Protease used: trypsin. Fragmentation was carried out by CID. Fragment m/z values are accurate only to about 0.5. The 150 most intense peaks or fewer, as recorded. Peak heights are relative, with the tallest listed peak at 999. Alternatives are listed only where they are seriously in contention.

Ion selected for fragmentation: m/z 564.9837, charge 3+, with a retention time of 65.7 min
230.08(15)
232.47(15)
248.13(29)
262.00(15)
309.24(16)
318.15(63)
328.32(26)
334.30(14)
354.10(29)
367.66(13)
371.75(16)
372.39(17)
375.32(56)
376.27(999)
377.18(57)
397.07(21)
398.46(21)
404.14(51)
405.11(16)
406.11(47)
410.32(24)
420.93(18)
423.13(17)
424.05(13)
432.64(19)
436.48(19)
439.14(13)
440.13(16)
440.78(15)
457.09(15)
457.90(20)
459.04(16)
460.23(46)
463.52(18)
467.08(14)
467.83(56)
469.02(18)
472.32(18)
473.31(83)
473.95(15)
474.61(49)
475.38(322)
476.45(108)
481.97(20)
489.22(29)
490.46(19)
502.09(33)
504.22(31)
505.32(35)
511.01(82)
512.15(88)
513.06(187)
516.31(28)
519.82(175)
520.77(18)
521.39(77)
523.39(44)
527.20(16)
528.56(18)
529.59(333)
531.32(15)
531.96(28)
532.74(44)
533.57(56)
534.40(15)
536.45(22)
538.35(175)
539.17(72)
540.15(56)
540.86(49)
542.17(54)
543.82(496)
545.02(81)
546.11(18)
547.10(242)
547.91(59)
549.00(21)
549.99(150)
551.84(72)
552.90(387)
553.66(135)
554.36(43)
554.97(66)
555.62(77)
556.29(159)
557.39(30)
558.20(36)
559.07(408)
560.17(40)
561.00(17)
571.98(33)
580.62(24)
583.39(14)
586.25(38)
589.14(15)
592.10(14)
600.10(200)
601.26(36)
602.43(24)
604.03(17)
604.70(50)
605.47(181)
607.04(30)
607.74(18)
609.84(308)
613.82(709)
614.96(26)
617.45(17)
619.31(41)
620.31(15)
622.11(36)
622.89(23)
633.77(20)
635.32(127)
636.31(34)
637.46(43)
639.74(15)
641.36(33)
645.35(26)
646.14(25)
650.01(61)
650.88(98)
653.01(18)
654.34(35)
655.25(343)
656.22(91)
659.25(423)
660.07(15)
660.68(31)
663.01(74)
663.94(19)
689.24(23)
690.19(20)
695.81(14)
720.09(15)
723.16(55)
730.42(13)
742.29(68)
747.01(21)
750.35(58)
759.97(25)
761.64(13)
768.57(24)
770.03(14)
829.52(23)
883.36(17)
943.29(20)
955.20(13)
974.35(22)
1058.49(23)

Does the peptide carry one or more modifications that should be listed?
Yes, the following: a TMT 6/10/11-plex tag on the N-terminus, carbamidomethylation on C9 and a TMT 6/10/11-plex tag on K11.

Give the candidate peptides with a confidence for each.
[+229.1629]-NVLVSSNDC[+57.0215]VK[+229.1629]
How sure: very high, 99%
Could also be: none found

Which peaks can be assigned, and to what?
376.27: y1 | 659.25: b10 2+ | 559.07: precursor-H2O 3+ | 655.25: b4 | 529.59: b8 2+ | 475.38: y2 | 609.84: b9 2+ | 519.82: y7 2+ | 538.35: b3-H2O | 556.29: b3 | 635.32: y3 | 656.22: b4 13C | 539.17: b3-H2O 13C | 750.35: y4 | 377.18: y1 13C | 636.31: y3 13C | 557.39: b3 13C | 1058.49: b8 | 829.52: b6

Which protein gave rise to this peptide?
Focal adhesion kinase 1 (Ptk2, P34152), residues 551 to 561.

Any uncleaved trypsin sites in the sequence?
The peptide contains none.

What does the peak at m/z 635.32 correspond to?
Peak m/z 635.32 -> y3: the last 3 residues (CVK), charge 1+.